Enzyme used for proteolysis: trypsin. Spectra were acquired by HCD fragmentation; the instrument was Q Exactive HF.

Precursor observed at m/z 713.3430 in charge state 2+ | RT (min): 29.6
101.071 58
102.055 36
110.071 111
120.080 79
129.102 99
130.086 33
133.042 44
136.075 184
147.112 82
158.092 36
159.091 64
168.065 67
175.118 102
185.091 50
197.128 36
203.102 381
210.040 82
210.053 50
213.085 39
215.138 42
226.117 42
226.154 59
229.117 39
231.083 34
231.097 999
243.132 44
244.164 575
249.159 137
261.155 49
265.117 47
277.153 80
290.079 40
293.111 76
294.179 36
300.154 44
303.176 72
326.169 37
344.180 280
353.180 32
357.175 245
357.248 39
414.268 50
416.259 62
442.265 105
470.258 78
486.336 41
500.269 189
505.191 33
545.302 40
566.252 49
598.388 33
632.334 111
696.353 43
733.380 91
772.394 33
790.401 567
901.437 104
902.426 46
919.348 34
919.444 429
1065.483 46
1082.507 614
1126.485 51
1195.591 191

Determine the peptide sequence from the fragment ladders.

The neutral mass calculated from the precursor m/z 713.3430 and charge 2+ is 1424.671 Da.

We read the y series from the C-terminus, starting from water plus a proton (19.018):
y1 175.118: +156.100 = R
y2 303.176: +128.058 = Q
y3 416.259: +113.083 = L/I
y4 545.302: +129.043 = E
y5 632.334: +87.032 = S
y6 733.380: +101.046 = T
y7 790.401: +57.021 = G
y8 919.444: +129.043 = E
y9 1082.507: +163.063 = Y
y10 1195.591: +113.084 = L/I
From the last y ion up to MH+: 230.09 = tentatively E + T, order unknown

b ions in order from the N-terminus, measured from a proton (1.007):
b2 231.097: +230.090 = tentatively E + T, or M + V, order unknown
b3 344.180: +113.083 = L/I

The steps fix <gap 230.090>LYEGTSELQR, where a mass stands for residues that they leave open. L is written for L/I.

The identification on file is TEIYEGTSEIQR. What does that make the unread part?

TE weighs 230.090, for the gap of 230.090.
Calculated mass 1424.678 Da; observed 1424.671 Da.

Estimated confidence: 99%
Fragment ions:
m/z 175.12: y(1)
m/z 303.18: y(2)
m/z 416.26: y(3)
m/z 545.30: y(4)
m/z 632.33: y(5)
m/z 733.38: y(6)
m/z 790.40: y(7)
m/z 919.44: y(8)
m/z 1082.51: y(9)
m/z 1195.59: y(10)
m/z 231.10: b(2)
m/z 344.18: b(3)
m/z 158.09: y(1)-NH3
m/z 772.39: y(7)-H2O
m/z 901.44: y(8)-H2O
m/z 1065.48: y(9)-NH3
m/z 213.09: b(2)-H2O
m/z 326.17: b(3)-H2O
m/z 203.10: a(2)
m/z 215.14: internal-EI-CO
m/z 243.13: internal-EI
m/z 249.16: internal-IY-CO
m/z 265.12: internal-YE-CO
m/z 277.15: internal-IY
m/z 293.11: internal-YE
m/z 101.07: imm. Q
m/z 102.06: imm. E
m/z 136.08: imm. Y